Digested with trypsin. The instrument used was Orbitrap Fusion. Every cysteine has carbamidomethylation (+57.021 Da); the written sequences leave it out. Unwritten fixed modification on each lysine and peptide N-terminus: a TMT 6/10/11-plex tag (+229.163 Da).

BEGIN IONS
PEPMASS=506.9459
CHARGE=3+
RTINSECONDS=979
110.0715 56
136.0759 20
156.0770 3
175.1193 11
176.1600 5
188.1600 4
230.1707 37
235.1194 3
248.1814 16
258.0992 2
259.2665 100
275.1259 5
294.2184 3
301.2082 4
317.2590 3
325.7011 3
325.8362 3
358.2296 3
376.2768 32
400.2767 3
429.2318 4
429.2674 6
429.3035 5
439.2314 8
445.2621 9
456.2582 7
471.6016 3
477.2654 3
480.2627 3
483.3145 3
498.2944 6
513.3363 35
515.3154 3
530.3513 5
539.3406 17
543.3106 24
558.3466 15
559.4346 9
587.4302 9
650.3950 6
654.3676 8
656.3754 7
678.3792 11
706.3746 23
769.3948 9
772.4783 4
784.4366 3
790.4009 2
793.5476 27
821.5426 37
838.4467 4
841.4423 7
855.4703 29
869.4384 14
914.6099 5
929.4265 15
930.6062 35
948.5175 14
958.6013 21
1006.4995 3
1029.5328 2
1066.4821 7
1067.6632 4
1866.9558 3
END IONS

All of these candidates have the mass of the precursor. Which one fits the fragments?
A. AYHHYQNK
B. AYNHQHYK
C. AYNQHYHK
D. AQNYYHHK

Select D (AQNYYHHK).

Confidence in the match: very strong, 99%
Ions assigned: 110.0715 [immonium H], 136.0759 [immonium Y], 230.1707 [whole tag], 301.2082 [b1], 325.7011 [y3 2+], 376.2768 [y1], 429.2674 [b2], 513.3363 [y2], 515.3154 [a3], 543.3106 [b3], 650.3950 [y3], 678.3792 [a4], 706.3746 [b4], 841.4423 [a5], 869.4384 [b5], 1006.4995 [b6]